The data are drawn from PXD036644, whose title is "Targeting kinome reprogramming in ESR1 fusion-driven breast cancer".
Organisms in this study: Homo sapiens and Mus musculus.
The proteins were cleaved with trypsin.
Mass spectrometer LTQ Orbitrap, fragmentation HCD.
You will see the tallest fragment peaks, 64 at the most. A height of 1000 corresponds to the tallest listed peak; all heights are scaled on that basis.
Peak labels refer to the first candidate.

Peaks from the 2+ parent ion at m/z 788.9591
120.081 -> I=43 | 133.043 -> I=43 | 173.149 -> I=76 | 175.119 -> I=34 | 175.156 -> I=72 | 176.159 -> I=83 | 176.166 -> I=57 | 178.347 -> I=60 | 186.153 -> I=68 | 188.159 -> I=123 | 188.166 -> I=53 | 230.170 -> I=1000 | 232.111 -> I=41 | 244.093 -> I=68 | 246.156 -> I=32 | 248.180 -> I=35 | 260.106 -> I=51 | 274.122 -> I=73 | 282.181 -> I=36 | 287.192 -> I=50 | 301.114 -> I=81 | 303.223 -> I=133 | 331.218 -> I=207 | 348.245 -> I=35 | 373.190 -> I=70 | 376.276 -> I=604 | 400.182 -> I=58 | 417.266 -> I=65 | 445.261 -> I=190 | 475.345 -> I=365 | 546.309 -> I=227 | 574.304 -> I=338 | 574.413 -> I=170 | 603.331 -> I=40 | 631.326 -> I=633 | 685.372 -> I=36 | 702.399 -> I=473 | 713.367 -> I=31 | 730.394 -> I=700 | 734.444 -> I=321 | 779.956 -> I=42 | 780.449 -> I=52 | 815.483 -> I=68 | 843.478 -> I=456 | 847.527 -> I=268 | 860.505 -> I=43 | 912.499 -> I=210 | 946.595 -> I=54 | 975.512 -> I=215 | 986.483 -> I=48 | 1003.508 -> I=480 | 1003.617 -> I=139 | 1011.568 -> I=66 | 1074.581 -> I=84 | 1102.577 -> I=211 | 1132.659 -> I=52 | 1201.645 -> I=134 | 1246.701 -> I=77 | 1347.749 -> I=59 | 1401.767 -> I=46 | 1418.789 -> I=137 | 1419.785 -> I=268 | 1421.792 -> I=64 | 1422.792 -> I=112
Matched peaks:
376.276  y1
475.345  y2
574.413  y3
734.444  y4
847.527  y5
946.595  y6
1003.617  y7
1132.659  y8
1246.701  y9
331.218  b1
445.261  b2
574.304  b3
631.326  b4
730.394  b5
843.478  b6
1003.508  b7
1102.577  b8
1201.645  b9
713.367  b5-NH3
986.483  b7-NH3
303.223  a1
417.266  a2
546.309  a3
603.331  a4
702.399  a5
815.483  a6
975.512  a7
1074.581  a8
779.956  parent-H2O^2+
780.449  parent-NH3^2+
232.111  C[+57.0215]V-CO internal
244.093  NE internal
260.106  C[+57.0215]V internal
274.122  LC[+57.0215] internal
301.114  NEG internal
373.190  VLC[+57.0215] internal
400.182  NEGV internal
133.043  Imm-C(cam)
230.170  cleaved tag
Sequences that fit:
#1 [+229.1629]-TNEGVLC[+57.0215]VVK[+229.1629]	firm
Chemical formula: C63[13C]8H123N15[15N]2O20S
Calculated monoisotopic mass: 1575.9060 Da
Observed mass: 1575.904 Da